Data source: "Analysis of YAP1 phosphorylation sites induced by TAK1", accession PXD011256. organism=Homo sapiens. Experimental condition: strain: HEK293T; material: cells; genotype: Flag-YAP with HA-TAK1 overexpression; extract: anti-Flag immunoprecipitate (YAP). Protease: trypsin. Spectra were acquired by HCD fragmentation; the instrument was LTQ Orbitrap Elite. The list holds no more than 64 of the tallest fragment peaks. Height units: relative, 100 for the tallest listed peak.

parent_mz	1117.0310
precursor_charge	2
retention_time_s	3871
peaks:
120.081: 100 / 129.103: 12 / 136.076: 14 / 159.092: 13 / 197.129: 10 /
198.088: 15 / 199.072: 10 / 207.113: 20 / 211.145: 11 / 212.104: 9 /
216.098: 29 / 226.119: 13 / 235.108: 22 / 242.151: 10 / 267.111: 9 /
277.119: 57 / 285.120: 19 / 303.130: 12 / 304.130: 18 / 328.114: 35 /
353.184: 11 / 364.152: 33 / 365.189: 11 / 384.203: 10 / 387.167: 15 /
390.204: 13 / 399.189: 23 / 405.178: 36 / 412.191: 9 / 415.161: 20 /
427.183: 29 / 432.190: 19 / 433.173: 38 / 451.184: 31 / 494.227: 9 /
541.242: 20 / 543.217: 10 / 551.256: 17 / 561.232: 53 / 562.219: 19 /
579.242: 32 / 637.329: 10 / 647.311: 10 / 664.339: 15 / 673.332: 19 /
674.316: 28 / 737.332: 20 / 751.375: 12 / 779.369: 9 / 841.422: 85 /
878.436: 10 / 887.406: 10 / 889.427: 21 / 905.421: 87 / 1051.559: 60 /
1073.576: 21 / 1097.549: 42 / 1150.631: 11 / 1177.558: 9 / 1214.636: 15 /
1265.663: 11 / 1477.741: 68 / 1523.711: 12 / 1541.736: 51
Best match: QSSFEIPDDVPLPAGWEM(ox)AK (0.90)
Mods: oxidation on M18
Chemical formula: C100H149N23O33S
Theoretical neutral mass: 2232.0409 Da
Backbone bonds with an ion: 9 of 19
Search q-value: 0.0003
Protein match: Transcriptional coactivator YAP1 (YAP1, P46937)
Observed mass: 2232.047 Da
Order taken from the database: Q1-S2, F4-E5, P7-D9, V10-L12, P13-A14, G15-W16, M18-K20
Peak assignments: 120.08 is Imm-F; 905.42 is y8; 841.42 is y8-CH4SO; 1477.74 is y14-CH4SO; 1051.56 is y10-CH4SO; 277.12 is int FE; 561.23 is b5-H2O; 1541.74 is y14; 1097.55 is y10-H2O; 433.17 is b4-NH3; 328.11 is int PDD; 364.15 is int SFE; 579.24 is b5; 451.18 is int SSFE; 216.10 is b2; 427.18 is int PDDV; 674.32 is b6-H2O; 235.11 is int SF; 541.24 is int PAGWE; 207.11 is int SF-CO; 737.33 is y6; 432.19 is b4-H2O; 673.33 is y6-CH4SO; 285.12 is b3-H2O; 562.22 is b5-NH3; 1214.64 is y11; 198.09 is b2-H2O; 226.12 is int PAG; 390.20 is int FEI; 159.09 is Imm-W; 303.13 is b3; 1523.71 is y14-H2O; 129.10 is y1-H2O; 365.19 is y3; 1265.66 is y12-CH4SO; 1150.63 is y11-CH4SO; 211.15 is int IP; 199.07 is b2-NH3; 887.41 is y8-H2O; 197.13 is int VP; 494.23 is y4